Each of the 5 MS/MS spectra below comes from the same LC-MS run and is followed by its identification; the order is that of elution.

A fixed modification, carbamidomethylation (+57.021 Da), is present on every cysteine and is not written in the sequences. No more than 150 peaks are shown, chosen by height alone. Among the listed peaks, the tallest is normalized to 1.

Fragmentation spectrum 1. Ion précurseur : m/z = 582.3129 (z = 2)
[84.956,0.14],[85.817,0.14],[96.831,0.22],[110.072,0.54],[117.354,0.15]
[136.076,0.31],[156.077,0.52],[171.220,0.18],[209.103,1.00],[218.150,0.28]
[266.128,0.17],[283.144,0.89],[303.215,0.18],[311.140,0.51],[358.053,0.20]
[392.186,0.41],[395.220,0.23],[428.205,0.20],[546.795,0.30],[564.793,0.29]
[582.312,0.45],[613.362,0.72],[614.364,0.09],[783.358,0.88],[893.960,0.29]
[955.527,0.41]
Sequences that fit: {"AHNVEPGQIAK": "90%"}
Peak annotations: 218.150 y2 +AK, 613.362 y6, 955.527 y9 +NVE, 546.795 y10^2 +H, 209.103 b2 +AH, 582.312 parent^2, 110.072 imm H, 614.364 y6 M+1

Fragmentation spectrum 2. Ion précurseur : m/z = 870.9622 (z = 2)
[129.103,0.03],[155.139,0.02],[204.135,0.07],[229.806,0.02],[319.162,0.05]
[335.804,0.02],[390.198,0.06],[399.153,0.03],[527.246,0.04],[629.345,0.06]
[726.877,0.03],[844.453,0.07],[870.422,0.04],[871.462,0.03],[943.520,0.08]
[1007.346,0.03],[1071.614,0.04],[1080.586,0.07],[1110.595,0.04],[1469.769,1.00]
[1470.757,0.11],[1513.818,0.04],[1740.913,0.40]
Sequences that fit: {"TGIPDADKVNVQIADGK": "99%"}
Peak annotations: 204.135 y2 +GK, 319.162 y3 +D, 390.198 y4 +A, 844.453 y8, 943.520 y9 +V, 1071.614 y10 +K, 629.345 y12^2 +AD, 1469.769 y14 +PD, 1110.595 b11, 129.103 y1-H2O, 726.877 y14-NH3^2, 1740.913 parent, 399.153 int(PDAD), 527.246 int(PDADK)

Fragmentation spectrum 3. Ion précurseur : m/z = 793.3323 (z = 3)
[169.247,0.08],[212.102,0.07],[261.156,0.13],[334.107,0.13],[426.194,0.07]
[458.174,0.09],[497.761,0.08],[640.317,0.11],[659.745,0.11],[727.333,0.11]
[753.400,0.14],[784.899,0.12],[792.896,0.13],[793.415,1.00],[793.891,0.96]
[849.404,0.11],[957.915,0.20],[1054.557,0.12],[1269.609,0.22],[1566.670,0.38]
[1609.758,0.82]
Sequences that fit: {"ADM[+15.9949]MGCSPGWGCEAVINHQNK": "85%"}
Peak annotations: 261.156 y2 +NK, 640.317 y5 +NHQ, 753.400 y6 +I, 1269.609 y11, 1609.758 y14 +PGW, 334.107 b3 +ADM[+15.9949], 458.174 b5-CH4SO

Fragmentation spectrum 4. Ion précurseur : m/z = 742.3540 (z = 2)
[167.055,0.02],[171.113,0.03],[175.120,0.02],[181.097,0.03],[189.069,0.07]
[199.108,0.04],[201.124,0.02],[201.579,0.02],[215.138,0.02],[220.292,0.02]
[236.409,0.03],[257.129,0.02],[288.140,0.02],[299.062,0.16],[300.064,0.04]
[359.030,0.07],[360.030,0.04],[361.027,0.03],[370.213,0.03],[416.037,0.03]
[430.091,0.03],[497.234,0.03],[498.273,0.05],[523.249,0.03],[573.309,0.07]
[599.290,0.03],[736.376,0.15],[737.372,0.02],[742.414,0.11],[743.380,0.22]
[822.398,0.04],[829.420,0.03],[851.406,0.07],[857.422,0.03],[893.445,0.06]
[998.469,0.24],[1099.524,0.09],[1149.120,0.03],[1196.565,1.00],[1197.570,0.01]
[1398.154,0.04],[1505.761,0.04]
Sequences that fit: {"MGVPTFDYGNNIR": "99%"}
Peak annotations: 175.120 y1 +R, 573.309 y5, 736.376 y6 +Y, 851.406 y7 +D, 998.469 y8 +F, 1099.524 y9 +T, 1196.565 y10 +P, 189.069 b2 +MG, 288.140 b3 +V, 171.113 int(PT-CO), 181.097 int(PT-H2O), 199.108 int(PT), 1197.570 y10 M+1

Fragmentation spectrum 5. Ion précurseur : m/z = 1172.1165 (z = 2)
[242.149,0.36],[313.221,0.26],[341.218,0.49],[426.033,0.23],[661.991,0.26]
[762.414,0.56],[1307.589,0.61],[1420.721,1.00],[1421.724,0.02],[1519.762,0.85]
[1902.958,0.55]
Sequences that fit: {"VAAVVNNGVVLESDVDGLMQSVK": "90%"}
Peak annotations: 762.414 y7, 1519.762 y14, 242.149 b3 +VAA, 341.218 b4 +V, 313.221 a4

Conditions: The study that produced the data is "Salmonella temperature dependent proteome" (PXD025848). The sample was sourced from Salmonella enterica subsp. enterica serovar Typhimurium str. 14028S. Sample details: strain: 14028s (NCTC 12023); genotype: wild type; material: whole cell lysate; treatment: growth temperature 20 °C; medium: LB medium. Digestion of the proteins employed trypsin. MS/MS acquired on Q Exactive.